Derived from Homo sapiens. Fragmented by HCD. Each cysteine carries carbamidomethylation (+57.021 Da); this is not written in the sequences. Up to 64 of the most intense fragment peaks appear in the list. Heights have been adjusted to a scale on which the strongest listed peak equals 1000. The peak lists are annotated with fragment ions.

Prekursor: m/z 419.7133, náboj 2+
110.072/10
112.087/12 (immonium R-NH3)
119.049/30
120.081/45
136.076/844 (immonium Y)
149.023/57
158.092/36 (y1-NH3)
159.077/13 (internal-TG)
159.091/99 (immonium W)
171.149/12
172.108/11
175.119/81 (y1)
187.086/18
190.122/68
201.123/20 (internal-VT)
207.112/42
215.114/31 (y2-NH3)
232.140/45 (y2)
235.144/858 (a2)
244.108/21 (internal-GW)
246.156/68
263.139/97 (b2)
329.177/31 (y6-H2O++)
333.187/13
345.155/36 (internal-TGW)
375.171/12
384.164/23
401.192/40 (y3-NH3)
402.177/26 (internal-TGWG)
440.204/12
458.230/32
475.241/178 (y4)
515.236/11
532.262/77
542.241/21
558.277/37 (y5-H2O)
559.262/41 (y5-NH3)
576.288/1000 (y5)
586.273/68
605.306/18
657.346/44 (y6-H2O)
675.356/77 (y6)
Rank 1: YVTGWGR
Match confidence: 99%
Mods: none | Elemental formula: C39H55N11O10 | Calculated monoisotopic mass: 837.4133 Da | Precursor mass error: -1.5 ppm | Measured neutral mass: 837.412 Da